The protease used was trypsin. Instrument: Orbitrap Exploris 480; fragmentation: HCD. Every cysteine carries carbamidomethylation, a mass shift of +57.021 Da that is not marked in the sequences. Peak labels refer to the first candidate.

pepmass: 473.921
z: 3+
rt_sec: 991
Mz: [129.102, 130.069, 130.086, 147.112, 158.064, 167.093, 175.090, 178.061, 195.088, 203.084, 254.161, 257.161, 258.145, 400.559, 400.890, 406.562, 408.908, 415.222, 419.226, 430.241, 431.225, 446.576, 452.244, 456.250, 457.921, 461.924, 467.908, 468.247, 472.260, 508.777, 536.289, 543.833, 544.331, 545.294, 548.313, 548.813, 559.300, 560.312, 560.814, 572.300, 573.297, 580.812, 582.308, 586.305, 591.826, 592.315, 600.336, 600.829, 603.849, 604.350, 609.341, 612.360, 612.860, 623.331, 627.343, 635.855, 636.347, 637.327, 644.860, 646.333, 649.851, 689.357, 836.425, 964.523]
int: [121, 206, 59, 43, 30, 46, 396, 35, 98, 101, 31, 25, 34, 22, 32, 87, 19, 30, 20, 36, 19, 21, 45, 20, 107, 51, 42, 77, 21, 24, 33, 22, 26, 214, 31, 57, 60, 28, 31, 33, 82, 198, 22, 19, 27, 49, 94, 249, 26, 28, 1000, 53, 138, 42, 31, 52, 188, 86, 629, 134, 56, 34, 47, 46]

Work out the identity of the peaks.
129.102 is y1-H2O+ | 130.086 is y1-NH3+ | 147.112 is y1+ | 175.090 is a2+ | 203.084 is b2+ | 254.161 is int PR | 257.161 is y2-H2O+ | 258.145 is y2-NH3+ | 406.562 is y9+++ | 430.241 is y10+++ | 468.247 is prec-NH3+++ | 508.777 is b8++ | 560.312 is y4+ | 560.814 is y8++ | 573.297 is b9++ | 600.336 is y9-H2O++ | 600.829 is y9-NH3++ | 609.341 is y9++ | 635.855 is y10-H2O++ | 636.347 is y10-NH3++ | 637.327 is b10++ | 644.860 is y10++ | 689.357 is y5+ | 836.425 is y6+ | 964.523 is y7+

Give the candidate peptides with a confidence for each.
MAPRKFEREQK - 99%